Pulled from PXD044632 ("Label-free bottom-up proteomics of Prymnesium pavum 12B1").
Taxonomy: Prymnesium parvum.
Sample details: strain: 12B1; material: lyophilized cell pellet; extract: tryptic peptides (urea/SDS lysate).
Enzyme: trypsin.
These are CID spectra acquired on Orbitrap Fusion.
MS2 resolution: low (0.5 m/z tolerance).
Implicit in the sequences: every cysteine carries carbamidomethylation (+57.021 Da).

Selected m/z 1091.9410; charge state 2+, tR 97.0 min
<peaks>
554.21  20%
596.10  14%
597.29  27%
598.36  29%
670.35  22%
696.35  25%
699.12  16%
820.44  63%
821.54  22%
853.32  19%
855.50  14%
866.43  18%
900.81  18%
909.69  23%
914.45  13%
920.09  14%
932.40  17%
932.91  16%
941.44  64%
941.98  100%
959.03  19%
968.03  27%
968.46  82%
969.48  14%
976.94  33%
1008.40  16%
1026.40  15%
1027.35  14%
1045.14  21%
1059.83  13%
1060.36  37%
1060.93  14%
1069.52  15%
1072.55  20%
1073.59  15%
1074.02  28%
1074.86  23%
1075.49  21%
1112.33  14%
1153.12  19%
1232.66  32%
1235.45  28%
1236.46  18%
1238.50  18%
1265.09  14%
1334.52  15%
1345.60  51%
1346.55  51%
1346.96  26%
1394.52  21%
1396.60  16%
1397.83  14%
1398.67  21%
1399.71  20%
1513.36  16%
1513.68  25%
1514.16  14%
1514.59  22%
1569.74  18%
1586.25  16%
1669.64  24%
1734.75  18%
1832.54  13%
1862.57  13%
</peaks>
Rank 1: WDPDGVDYYM[Oxidation]NDVFM[Oxidation]QR
Posterior probability: 0.99
Other contenders: none close
Mods: oxidation on M10 and oxidation on M15
Bond coverage: 8 of 16
Protein match: GH16 domain-containing protein (AB1Y20_003071, A0AB34JCJ9)
Protein positions: 487-503
Organism: Prymnesium parvum
Measured neutral mass: 2181.867 Da
Identified fragments:
<peaks>
554.21  20% = none
596.10  14% = none
597.29  27% = y4
598.36  29% = none
670.35  22% = b6
696.35  25% = y5
699.12  16% = none
820.44  63% = none
821.54  22% = none
853.32  19% = none
855.50  14% = none
866.43  18% = none
900.81  18% = none
909.69  23% = none
914.45  13% = none
920.09  14% = none
932.40  17% = none
932.91  16% = none
941.44  64% = y15++
941.98  100% = none
959.03  19% = none
968.03  27% = none
968.46  82% = none
969.48  14% = none
976.94  33% = none
1008.40  16% = none
1026.40  15% = none
1027.35  14% = none
1045.14  21% = none
1059.83  13% = none
1060.36  37% = none
1060.93  14% = none
1069.52  15% = none
1072.55  20% = y8
1073.59  15% = y8 M+1
1074.02  28% = none
1074.86  23% = none
1075.49  21% = none
1112.33  14% = none
1153.12  19% = none
1232.66  32% = none
1235.45  28% = y9
1236.46  18% = y9 M+1
1238.50  18% = none
1265.09  14% = none
1334.52  15% = none
1345.60  51% = none
1346.55  51% = none
1346.96  26% = none
1394.52  21% = none
1396.60  16% = none
1397.83  14% = none
1398.67  21% = y10
1399.71  20% = y10 M+1
1513.36  16% = none
1513.68  25% = y11
1514.16  14% = none
1514.59  22% = none
1569.74  18% = none
1586.25  16% = none
1669.64  24% = y13
1734.75  18% = none
1832.54  13% = none
1862.57  13% = b15-H2O
</peaks>